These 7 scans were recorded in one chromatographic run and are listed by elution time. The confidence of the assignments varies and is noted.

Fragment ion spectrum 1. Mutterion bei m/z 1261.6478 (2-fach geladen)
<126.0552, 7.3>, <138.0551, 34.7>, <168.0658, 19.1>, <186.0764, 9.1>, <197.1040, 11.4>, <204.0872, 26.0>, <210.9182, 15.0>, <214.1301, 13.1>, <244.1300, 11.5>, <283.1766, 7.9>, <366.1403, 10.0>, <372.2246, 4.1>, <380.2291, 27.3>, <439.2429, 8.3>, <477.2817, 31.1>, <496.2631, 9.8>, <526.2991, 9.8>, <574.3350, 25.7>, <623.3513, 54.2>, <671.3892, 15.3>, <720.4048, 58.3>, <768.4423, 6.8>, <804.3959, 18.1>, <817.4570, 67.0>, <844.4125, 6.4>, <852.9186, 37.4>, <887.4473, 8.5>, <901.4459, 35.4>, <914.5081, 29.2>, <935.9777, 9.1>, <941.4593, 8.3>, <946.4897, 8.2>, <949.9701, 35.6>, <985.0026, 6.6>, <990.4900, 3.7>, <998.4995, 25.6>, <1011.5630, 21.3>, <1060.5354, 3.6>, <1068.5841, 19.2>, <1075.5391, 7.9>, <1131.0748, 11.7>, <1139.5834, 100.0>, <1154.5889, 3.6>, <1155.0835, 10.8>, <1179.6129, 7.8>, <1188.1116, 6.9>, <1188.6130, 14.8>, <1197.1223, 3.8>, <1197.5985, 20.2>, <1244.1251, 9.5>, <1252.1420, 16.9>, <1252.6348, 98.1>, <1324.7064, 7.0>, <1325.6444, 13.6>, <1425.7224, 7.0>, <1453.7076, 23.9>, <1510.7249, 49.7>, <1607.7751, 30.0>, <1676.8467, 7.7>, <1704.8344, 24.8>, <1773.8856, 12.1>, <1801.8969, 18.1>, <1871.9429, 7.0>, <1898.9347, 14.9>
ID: GRPQGPPQQGGHQQGPPPPPPGKPQ isolated at M+1
Confidence: 90%
Lower-ranked matches: n/a
Organism: Homo sapiens
Fragment annotation: b23^2+ (1139.5834), parent-NH3^2+ (1252.6348), y8 (817.4570), y7 (720.4048), y6 (623.3513), b15 (1510.7249), b17^2+ (852.9186), b19^2+ (949.9701), b18^2+ (901.4459), PPPGK internal (477.2817), b16 (1607.7751), y9 (914.5081), PPGK internal (380.2291), PPPPGK internal (574.3350), b20^2+ (998.4995), b17 (1704.8344), b14 (1453.7076), y10 (1011.5630), b12 (1197.5985), y11 (1068.5841), b16^2+ (804.3959), b18 (1801.8969), parent-H2O^2+ (1252.1420), b19 (1898.9347), b24^2+ isotope (1188.6130), b13 (1325.6444), b2 (214.1301), a18 (1773.8856), b23-NH3^2+ (1131.0748), y2 (244.1300), b2-NH3 (197.1040), y23^2+ isotope (1155.0835), b5 (496.2631), y5 (526.2991), b19-NH3^2+ (941.4593), b4 (439.2429), b9 (946.4897), PGK internal (283.1766), b22^2+ (1075.5391), y12-NH3 (1179.6129), a17 (1676.8467), y13 (1324.7064), b24^2+ (1188.1116), b17-NH3^2+ (844.4125), y3 (372.2246), y23^2+ (1154.5889), b11 (1060.5354)

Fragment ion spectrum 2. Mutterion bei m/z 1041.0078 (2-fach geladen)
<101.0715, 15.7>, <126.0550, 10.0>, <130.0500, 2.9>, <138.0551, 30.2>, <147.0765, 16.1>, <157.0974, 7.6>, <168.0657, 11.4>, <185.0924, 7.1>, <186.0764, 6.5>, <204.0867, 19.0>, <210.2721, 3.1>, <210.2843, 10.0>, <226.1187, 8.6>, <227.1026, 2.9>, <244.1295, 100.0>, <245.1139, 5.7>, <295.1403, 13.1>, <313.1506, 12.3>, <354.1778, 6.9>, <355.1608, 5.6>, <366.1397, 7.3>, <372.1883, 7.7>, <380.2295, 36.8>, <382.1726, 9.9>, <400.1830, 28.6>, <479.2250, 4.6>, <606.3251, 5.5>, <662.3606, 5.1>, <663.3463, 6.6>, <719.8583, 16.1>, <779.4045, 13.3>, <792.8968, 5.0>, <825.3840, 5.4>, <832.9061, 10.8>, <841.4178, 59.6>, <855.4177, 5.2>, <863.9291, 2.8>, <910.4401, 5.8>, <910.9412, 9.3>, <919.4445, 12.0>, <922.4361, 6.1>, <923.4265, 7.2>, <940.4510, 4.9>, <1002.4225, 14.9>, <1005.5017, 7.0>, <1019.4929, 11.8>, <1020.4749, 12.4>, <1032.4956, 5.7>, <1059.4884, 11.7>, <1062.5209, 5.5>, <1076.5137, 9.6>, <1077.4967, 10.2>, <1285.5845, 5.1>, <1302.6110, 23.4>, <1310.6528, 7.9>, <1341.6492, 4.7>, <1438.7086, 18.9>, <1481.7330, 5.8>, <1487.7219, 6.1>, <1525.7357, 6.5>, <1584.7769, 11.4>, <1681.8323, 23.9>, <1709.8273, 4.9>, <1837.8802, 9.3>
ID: SPQSPPGKPQ[+0.9840]GPPPQGGNQPQ
Confidence: 99%
Lower-ranked matches: n/a
Organism: Homo sapiens
Fragment annotation: y2 (244.1295), y17^2+ (841.4178), PPGK internal (380.2295), b4 (400.1830), y17 (1681.8323), y13 (1302.6110), y1 (147.0765), imm. Q (101.0715), b8 (779.4045), b3-H2O (295.1403), b3 (313.1506), b19^2+ (919.4445), y10 (1019.4929), y11-NH3 (1059.4884), y16 (1584.7769), y17-NH3^2+ (832.9061), b4-H2O (382.1726), y11 (1076.5137), b19-NH3^2+ (910.9412), b19 (1837.8802), y2-H2O (226.1187), y3 (372.1883), a2 (157.0974), b2 (185.0924), b10 (1005.5017), y3-H2O (354.1778), y9 (922.4361), y15 (1487.7219), b19-H2O^2+ (910.4401), b15 (1481.7330), parent-NH3^2+ (1032.4956), y3-NH3 (355.1608), PPGKPQ[+0.9840] internal (606.3251), b11 (1062.5209), y8 (825.3840), b18^2+ (855.4177), y13-NH3 (1285.5845), y16^2+ (792.8968), b18 (1709.8273), y19-NH3^2+ (940.4510), b5-H2O (479.2250), y2-NH3 (227.1026), y1-NH3 (130.0500)

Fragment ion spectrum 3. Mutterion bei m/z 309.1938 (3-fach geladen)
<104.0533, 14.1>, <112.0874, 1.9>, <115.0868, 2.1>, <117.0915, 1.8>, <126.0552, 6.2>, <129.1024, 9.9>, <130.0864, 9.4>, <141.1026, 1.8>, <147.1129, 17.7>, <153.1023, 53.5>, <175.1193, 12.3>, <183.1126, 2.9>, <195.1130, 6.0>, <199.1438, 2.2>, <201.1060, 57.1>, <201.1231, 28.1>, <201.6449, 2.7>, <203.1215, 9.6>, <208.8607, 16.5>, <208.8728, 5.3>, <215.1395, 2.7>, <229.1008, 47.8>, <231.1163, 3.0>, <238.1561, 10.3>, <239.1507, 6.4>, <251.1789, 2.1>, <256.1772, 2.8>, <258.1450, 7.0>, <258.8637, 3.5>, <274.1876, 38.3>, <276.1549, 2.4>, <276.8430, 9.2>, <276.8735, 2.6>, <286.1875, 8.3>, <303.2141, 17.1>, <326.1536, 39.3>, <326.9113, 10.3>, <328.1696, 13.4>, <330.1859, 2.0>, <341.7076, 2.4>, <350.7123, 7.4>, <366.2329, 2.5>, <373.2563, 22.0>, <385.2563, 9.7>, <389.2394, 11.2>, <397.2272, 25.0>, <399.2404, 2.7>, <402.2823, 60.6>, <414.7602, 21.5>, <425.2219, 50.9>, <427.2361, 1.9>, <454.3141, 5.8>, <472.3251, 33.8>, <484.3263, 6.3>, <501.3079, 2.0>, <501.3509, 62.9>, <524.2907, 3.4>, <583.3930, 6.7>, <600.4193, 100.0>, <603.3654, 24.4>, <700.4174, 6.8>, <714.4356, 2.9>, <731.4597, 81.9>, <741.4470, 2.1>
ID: PPMVVVRK
Confidence: 99%
Lower-ranked matches: n/a
Organism: Homo sapiens
Fragment annotation: y5 (600.4193), y6 (731.4597), y4 (501.3509), y3 (402.2823), PM-CO internal (201.1060), b4 (425.2219), PM internal (229.1008), b3 (326.1536), a4 (397.2272), y7^2+ (414.7602), y1 (147.1129), y2 (303.2141), imm. M (104.0533), PMV internal (328.1696), y1-H2O (129.1024), y3-NH3 (385.2563), MV-CO internal (203.1215), y1-NH3 (130.0864), y7^3+ (276.8430), y2-NH3 (286.1875), y5-NH3 (583.3930), y4-NH3 (484.3263), b2 (195.1130), VVVR internal (454.3141), b5 (524.2907), MV internal (231.1163), y6-NH3 (714.4356), VR internal (256.1772), y3^2+ (201.6449), y6^2+ (366.2329), VV internal (199.1438), y4^2+ (251.1789), MVV internal (330.1859), imm. R-NH3 (112.0874), PMVV internal (427.2361)

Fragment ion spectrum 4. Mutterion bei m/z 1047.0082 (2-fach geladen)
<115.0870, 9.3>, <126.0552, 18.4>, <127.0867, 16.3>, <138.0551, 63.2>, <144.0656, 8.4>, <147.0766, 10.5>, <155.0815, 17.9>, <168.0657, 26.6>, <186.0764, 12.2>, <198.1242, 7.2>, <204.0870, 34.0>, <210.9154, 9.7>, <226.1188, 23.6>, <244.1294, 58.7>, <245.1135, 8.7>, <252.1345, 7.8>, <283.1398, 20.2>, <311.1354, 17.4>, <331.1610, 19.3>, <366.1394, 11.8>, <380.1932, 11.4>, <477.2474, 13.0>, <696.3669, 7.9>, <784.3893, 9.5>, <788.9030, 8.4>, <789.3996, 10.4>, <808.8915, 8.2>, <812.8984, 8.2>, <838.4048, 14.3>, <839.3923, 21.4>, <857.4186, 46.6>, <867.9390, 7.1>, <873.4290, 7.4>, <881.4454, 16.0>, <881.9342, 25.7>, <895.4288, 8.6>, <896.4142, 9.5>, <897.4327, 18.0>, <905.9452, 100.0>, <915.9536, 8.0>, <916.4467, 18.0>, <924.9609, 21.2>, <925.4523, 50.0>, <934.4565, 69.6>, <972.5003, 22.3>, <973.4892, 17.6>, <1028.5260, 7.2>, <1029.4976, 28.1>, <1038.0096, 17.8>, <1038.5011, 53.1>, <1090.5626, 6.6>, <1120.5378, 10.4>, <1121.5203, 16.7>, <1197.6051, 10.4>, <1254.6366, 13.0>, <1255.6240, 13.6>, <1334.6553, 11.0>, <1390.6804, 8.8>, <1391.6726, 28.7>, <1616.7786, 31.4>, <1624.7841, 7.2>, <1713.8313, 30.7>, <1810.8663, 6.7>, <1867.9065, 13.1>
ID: PQGPPPQGGRPQGPPQ[+0.9840]GQSPQ
Confidence: 45%
Lower-ranked matches: PQGPPPQGGRPQGPPQGQ[+0.9840]SPQ [45%]
The doubt is over which residue is modified.
Organism: Homo sapiens
Fragment annotation (first sequence): y18^2+ (905.9452), y19^2+ (934.4565), y2 (244.1294), parent-NH3^2+ (1038.5011), b19^2+ (925.4523), y17^2+ (857.4186), y16 (1616.7786), y17 (1713.8313), y14 (1391.6726), b18^2+ (881.9342), b2 (226.1188), b10 (972.5003), y8 (839.3923), b3 (283.1398), y3 (331.1610), y18-NH3^2+ (897.4327), b19-H2O^2+ (916.4467), GP internal (155.0815), parent-H2O^2+ (1038.0096), y11 (1121.5203), GP-CO internal (127.0867), y19 (1867.9065), b13 (1254.6366), b5 (477.2474), b4 (380.1932), y13 (1334.6553), y1 (147.0766), b12 (1197.6051), b16^2+ (789.3996), y9 (896.4142), y16^2+ (808.8915), GPP internal (252.1345), b18-NH3^2+ (873.4290), a2 (198.1242)

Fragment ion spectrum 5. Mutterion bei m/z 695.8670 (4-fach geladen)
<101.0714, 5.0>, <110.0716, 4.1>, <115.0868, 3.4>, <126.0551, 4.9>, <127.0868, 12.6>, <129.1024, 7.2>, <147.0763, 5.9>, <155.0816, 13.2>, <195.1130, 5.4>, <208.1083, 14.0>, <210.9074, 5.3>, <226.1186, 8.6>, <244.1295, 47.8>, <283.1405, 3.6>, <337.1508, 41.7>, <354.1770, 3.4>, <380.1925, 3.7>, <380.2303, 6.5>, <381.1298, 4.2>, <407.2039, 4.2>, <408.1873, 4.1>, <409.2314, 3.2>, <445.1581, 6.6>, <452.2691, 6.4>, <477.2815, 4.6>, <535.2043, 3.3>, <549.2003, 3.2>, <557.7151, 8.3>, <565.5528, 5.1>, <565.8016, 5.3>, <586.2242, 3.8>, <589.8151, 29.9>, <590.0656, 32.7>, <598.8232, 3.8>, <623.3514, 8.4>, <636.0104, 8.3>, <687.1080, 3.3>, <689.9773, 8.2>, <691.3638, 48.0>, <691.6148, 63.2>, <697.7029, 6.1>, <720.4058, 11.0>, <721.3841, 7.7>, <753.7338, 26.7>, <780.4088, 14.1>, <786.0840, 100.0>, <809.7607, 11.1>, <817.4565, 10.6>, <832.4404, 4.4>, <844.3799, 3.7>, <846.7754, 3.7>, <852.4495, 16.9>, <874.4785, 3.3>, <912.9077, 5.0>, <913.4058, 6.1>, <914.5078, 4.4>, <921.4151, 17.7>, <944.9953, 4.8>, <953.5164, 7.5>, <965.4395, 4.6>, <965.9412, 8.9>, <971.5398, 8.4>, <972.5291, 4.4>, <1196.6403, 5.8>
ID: QPQAPPAGQPQGPPRPPQGGRPSRPPQ
Confidence: 90%
Lower-ranked matches: n/a
Fragment annotation: y23^3+ (786.0840), parent-NH3^4+ (691.6148), parent-H2O^4+ (691.3638), y2 (244.1295), b3-NH3 (337.1508), y22^3+ (753.7338), y25^3+ (852.4495), b2-H2O (208.1083), GP internal (155.0816), GP-CO internal (127.0868), y24^3+ (809.7607), b2 (226.1186), y18^3+ (636.0104), y21^3+ (721.3841), y18^2+ (953.5164), y20^3+ (697.7029), y1 (147.0763), PP internal (195.1130), a1 (101.0714), y18-NH3^2+ (944.9953), y16-NH3^2+ (832.4404), b4-H2O (407.2039), b4-NH3 (408.1873), PQGP internal (380.1925), GQP internal (283.1405), b3 (354.1770)

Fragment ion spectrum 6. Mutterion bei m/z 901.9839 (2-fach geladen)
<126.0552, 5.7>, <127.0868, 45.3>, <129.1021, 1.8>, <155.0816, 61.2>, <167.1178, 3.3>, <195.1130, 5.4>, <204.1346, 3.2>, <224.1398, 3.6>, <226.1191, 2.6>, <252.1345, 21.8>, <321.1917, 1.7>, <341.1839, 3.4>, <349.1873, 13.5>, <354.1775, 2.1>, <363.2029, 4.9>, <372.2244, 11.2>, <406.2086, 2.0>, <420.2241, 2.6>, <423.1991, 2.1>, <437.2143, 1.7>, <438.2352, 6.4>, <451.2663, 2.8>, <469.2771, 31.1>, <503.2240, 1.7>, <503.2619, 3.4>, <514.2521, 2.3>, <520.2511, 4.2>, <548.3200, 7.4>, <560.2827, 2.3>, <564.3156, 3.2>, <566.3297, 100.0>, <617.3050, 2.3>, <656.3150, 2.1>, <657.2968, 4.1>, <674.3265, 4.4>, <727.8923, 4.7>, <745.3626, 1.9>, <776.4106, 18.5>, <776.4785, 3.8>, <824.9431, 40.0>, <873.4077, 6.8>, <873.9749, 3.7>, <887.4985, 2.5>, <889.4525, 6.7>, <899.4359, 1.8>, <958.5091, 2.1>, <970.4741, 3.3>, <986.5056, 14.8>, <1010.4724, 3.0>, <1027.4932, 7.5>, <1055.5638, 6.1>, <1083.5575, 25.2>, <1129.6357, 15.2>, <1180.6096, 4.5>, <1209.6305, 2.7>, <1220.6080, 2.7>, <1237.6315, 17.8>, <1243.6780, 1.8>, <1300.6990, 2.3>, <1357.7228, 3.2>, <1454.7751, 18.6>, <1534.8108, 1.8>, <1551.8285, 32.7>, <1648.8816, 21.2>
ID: GPPPPGGNPQQPLPPPAGK
Confidence: 99%
Lower-ranked matches: n/a
Organism: Homo sapiens
Fragment annotation: y6 (566.3297), b2 (155.0816), a2 (127.0868), y17^2+ (824.9431), y16 (1551.8285), y5 (469.2771), b3 (252.1345), y17 (1648.8816), y15 (1454.7751), y16^2+ (776.4106), b13 (1237.6315), y11 (1129.6357), b4 (349.1873), y4 (372.2244), b11 (1027.4932), PP internal (195.1130), PPPA internal (363.2029), y15^2+ (727.8923), b8 (674.3265), PPPGGN internal (520.2511), b8-NH3 (657.2968), a3 (224.1398), b6 (503.2619), PP-CO internal (167.1178), y2 (204.1346), y14 (1357.7228), PQQPL internal (564.3156), b11-NH3 (1010.4724), a13 (1209.6305), b13-NH3 (1220.6080), PPPAG internal (420.2241), PQ internal (226.1191), y9-NH3 (887.4985), b7 (560.2827), y13 (1300.6990), PPGGN internal (423.1991), PQQ internal (354.1775), b8-H2O (656.3150), PPPGG internal (406.2086), b10 (899.4359), y16-NH3 (1534.8108), y1-H2O (129.1021), y12 (1243.6780), a4 (321.1917)

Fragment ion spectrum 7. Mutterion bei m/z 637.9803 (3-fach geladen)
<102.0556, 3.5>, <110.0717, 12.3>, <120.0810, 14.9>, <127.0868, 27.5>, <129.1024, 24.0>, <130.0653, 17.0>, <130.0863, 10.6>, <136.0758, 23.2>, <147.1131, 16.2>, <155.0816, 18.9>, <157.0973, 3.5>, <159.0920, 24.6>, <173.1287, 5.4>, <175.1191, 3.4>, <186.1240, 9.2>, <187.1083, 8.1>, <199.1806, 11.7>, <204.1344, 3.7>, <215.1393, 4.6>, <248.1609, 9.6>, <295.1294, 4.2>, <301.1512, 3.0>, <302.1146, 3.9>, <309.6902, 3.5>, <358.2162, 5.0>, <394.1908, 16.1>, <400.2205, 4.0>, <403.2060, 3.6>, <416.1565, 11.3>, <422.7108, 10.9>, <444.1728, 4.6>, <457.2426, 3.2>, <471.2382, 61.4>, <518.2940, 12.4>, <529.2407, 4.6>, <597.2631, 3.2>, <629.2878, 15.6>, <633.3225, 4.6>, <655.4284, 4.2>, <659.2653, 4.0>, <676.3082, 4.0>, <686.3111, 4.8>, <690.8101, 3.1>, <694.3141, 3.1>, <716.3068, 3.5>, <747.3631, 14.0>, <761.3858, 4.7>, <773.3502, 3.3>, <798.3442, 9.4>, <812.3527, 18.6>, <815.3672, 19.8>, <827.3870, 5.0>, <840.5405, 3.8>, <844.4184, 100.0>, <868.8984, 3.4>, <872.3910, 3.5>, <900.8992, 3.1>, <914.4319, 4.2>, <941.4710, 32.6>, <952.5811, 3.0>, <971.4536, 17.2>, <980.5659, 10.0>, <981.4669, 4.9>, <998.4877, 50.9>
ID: GKDVNDWVGPPNDNGVTK
Confidence: 99%
Lower-ranked matches: n/a
Fragment annotation: y8 (844.4184), y9^2+ (471.2382), y10 (998.4877), y9 (941.4710), GP-CO internal (127.0868), imm. W (159.0920), y1-H2O (129.1024), b7 (815.3672), GP internal (155.0816), b9 (971.4536), y1 (147.1131), b6 (629.2878), y7 (747.3631), y5 (518.2940), NDW internal (416.1565), y8^2+ (422.7108), y1-NH3 (130.0863), y2 (248.1609), b7-NH3 (798.3442), b2 (186.1240), y8-NH3 (827.3870), y10-NH3 (981.4669), y6 (633.3225), DVND internal (444.1728), b8 (914.4319), b4 (400.2205), DW internal (302.1146), VG internal (157.0973), PNDNGV internal (597.2631), KDVN internal (457.2426), b3 (301.1512)

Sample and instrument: Sample source (organism): Homo sapiens. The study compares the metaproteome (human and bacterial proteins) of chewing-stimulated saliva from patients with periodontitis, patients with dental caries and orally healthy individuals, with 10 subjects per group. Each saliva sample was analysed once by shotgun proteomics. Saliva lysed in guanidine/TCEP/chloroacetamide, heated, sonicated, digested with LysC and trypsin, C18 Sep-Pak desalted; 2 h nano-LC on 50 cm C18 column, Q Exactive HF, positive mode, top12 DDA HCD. Experimental condition: material: stimulated saliva; extract: LysC and trypsin digest; method: nano-LC C18 reversed phase, Q Exactive HF, top12 DDA HCD. MS/MS fragmentation: HCD.